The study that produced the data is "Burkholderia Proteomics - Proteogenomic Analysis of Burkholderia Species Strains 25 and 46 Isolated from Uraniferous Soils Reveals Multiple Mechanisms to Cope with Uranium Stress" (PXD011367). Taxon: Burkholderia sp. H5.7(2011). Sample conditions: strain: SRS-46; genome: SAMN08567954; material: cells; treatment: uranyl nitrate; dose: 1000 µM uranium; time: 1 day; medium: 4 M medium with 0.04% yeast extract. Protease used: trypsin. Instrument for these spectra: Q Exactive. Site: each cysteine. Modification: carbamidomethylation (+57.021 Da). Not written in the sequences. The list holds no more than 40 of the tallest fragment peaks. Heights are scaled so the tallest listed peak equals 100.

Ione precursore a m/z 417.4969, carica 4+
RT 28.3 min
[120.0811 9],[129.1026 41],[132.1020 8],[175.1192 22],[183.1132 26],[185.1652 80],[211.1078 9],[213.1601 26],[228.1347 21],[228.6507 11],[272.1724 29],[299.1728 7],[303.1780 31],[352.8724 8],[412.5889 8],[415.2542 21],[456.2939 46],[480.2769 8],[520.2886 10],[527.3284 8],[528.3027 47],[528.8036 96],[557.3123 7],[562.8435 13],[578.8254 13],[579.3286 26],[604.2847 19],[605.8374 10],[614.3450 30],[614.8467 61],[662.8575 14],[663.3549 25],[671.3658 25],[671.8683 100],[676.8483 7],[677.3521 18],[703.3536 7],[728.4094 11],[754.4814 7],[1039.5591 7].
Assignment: IVLNATPEKRIEQR
Match probability: 50%
Not ruled out: LVLNATPEKRIEQR (confidence 50%)
Fragment ions (top candidate): a2 = 185.1652, y8^2+ = 528.3027, y2 = 303.1780, y10^2+ = 614.3450, b2 = 213.1601, y11^2+ = 671.3658, y1 = 175.1192, y6^2+ = 415.2542, y11-17^2+ = 662.8575, y9^2+ = 578.8254, y10-17^2+ = 605.8374, b11^3+ = 412.5889, int. EKRI = 527.3284, int. LNA = 299.1728